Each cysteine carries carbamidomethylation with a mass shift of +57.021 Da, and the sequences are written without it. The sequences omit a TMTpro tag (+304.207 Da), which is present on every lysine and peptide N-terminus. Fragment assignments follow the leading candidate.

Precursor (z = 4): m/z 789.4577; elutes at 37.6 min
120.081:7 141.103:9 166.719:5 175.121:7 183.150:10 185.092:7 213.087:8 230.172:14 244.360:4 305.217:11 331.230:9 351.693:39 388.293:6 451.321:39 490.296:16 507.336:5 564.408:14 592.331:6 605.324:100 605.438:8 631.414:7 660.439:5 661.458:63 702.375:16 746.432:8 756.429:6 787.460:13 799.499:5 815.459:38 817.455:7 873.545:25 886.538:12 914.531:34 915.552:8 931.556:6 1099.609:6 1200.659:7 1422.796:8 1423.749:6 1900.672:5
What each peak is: [(451.321, "y(1) +K"), (564.408, "y(2) +L"), (661.458, "y(3) +P"), (331.230, "y(3)^2"), (873.545, "y(5) +PD"), (490.296, "b(2) +GQ"), (605.324, "b(3) +D"), (702.375, "b(4) +P"), (815.459, "b(5) +L"), (914.531, "b(6) +V"), (886.538, "a(6)"), (185.092, "internal-DP-CO"), (213.087, "internal-DP"), (631.414, "internal-PTK"), (799.499, "internal-PAPTK"), (305.217, "tag ion")]
First choice: GQDPLVPAPTKDQGPTAPDPLK
P(correct): 90%
PTMs: only the fixed ones | Theoretical neutral mass: 3153.7855 Da | Mass error: +5.1 ppm | Explained intensity: 66% | Backbone bonds with an ion: 9 of 21 | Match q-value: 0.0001 | Source protein: Microtubule-associated protein 6 (Map6, Q7TSJ2) | Observed mass: 3153.802 Da

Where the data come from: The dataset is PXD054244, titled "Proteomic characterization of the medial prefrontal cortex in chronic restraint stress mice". This sample is of Mus musculus origin. Experimental condition: material: medial prefrontal cortex. The protease here was trypsin. Spectra from Orbitrap Fusion Lumos.